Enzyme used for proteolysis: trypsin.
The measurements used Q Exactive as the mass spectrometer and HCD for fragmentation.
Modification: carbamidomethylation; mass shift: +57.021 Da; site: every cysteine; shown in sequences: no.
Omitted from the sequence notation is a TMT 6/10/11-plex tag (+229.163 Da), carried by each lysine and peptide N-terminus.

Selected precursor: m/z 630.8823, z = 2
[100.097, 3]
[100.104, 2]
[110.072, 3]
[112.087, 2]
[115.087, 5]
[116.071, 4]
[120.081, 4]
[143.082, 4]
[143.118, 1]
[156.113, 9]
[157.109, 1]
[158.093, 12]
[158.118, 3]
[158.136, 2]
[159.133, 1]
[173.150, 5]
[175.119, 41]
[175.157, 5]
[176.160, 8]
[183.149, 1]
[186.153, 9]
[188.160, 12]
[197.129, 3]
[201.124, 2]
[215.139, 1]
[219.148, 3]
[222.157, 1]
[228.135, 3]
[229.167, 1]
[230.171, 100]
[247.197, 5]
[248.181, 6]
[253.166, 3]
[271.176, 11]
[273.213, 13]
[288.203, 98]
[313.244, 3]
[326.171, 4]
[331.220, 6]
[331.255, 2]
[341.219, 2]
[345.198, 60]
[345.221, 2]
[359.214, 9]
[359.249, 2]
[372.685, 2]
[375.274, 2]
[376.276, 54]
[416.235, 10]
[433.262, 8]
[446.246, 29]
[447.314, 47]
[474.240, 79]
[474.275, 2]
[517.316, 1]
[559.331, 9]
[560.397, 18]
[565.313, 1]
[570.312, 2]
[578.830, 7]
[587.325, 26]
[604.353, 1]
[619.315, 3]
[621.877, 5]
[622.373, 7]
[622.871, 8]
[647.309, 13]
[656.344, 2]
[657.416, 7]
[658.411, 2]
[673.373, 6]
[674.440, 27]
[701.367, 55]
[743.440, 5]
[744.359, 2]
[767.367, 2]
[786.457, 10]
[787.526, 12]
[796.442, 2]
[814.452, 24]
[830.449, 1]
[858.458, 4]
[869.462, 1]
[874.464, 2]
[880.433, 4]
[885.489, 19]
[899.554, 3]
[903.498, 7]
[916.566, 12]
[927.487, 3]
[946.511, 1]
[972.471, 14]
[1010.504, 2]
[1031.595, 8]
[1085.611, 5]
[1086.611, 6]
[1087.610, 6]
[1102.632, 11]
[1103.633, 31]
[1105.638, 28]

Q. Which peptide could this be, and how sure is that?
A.
1. DEINLAK - 99%

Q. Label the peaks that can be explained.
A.
* 228.135 = int. IN
* 230.171 = whole tag
* 341.219 = int. INL
* 345.198 = b1
* 359.249 = y1-NH3
* 376.276 = y1
* 446.246 = a2
* 447.314 = y2
* 474.240 = b2
* 559.331 = a3
* 560.397 = y3
* 587.325 = b3
* 621.877 = p-H2O 2+
* 622.373 = p-NH3 2+
* 622.871 = p-NH3 2+ isotope
* 657.416 = y4-NH3
* 673.373 = a4
* 674.440 = y4
* 701.367 = b4
* 786.457 = a5
* 787.526 = y5
* 796.442 = b5-H2O
* 814.452 = b5
* 885.489 = b6
* 916.566 = y6

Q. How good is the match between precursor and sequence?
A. A theoretical m/z of 630.8818 puts the error at +0.8 ppm.